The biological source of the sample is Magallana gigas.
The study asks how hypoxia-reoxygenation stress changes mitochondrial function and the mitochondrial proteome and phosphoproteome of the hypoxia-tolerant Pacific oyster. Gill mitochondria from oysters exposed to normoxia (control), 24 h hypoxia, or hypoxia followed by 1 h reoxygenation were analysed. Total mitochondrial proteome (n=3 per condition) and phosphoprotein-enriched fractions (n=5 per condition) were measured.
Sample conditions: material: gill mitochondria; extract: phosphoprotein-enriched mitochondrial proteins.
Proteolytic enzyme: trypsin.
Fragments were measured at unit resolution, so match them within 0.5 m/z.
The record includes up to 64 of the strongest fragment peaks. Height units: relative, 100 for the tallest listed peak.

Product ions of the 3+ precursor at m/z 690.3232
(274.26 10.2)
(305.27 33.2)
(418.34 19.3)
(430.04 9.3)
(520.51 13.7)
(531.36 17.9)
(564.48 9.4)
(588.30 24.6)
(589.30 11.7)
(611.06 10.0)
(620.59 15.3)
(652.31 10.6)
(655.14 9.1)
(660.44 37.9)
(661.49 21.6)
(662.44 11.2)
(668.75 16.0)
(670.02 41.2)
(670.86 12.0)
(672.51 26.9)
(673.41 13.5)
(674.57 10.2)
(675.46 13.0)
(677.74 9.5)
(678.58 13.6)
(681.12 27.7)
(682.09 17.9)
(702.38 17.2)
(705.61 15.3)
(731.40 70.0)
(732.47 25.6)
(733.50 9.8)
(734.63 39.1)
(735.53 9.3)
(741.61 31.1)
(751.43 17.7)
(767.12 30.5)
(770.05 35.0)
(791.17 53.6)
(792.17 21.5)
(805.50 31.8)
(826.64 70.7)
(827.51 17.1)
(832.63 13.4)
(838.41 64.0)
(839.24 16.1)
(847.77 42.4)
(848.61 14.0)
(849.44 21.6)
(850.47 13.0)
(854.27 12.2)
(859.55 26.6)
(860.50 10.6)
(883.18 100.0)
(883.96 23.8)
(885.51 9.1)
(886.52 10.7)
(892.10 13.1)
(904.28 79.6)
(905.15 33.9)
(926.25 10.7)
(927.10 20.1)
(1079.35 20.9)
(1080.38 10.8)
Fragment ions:
| m/z | ion |
|---|---|
| 305.27 | y(3) +SAK |
| 418.34 | y(4) +I |
| 531.36 | y(5) +L |
| 660.44 | y(6) +E |
| 731.40 | y(7) +A |
| 859.55 | y(8) +Q |
| 611.06 | y(11)^2 +DDM |
| 741.61 | y(13)^2 +NF |
| 791.17 | y(14)^2 +V |
| 588.30 | b(5) |
| 702.38 | b(6) +N |
| 849.44 | b(7) +F |
| 670.02 | b(11)^2 |
| 705.61 | b(12)^2 +A |
| 770.05 | b(13)^2 +E |
| 826.64 | b(14)^2 +L |
| 883.18 | b(15)^2 +I |
| 589.30 | b(5) M+1 |
| 661.49 | y(6) M+1 |
| 732.47 | y(7) M+1 |
| 850.47 | b(7) M+1 |
| 860.50 | y(8) M+1 |
Plausible peptides:
1. IMDEVNFDDMQAELISAK - firm, 99%
Mass error: -0.7 ppm
Intensity explained: 46%
Backbone bonds with an ion: 10 of 17
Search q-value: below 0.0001
Measured neutral mass: 2067.948 Da
Order not shown by the fragments: I1-E4, D8-M10, S16-K18